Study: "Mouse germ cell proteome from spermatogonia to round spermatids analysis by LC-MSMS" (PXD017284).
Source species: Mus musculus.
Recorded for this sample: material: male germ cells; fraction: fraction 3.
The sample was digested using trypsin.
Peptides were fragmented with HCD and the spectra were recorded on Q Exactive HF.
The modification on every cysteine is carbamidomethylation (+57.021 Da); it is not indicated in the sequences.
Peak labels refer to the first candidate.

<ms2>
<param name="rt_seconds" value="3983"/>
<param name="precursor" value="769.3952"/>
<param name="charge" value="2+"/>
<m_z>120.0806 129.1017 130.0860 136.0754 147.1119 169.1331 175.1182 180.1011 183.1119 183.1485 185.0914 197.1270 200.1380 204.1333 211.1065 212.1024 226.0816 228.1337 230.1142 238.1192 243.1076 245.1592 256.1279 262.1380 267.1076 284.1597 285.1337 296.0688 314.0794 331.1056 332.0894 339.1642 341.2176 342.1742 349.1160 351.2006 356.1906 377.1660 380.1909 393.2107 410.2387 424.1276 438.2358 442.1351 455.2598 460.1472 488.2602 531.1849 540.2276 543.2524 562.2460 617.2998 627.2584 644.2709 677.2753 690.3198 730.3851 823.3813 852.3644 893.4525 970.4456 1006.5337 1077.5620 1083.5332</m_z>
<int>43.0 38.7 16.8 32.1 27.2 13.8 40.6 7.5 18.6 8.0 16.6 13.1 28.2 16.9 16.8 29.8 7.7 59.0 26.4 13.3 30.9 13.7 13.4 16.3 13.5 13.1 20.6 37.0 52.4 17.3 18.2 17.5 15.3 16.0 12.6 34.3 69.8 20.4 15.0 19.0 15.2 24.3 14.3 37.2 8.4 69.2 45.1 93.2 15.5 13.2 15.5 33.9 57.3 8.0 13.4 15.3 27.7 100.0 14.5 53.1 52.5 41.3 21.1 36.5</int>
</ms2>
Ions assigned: {"147.11": "y1 +K", "262.14": "y2 +D", "377.17": "y3 +N(deam)", "540.23": "y4 +Y", "627.26": "y5 +S", "823.38": "y7 +PV", "970.45": "y8 +F", "1083.53": "y9 +I", "228.13": "b2 +LN", "356.19": "b3 +Q", "455.26": "b4 +V", "129.10": "y1-H2O", "130.09": "y1-NH3", "211.11": "b2-NH3", "339.16": "b3-NH3", "438.24": "b4-NH3", "200.14": "a2", "284.16": "PVS internal", "341.22": "QVI internal", "342.17": "NQV internal", "562.25": "PVSYN(deam) internal", "677.28": "PVSYN(deam)D internal", "120.08": "imm. F", "136.08": "imm. Y"}
Candidate peptides:
1. LNQVIFPVSYN(deam)DK 99%
Modifications: deamidation on N11 | Chemical formula: C71H108N16O22 | Error: -4.3 ppm | Cleavages seen: 10 of 12 | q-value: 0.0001 | From protein: N-alpha-acetyltransferase 50 (Naa50, Q6PGB6) | Residues: 22-34 | Observed mass: 1536.776 Da | Order not fixed by the main ion series: L1-N2, P7-V8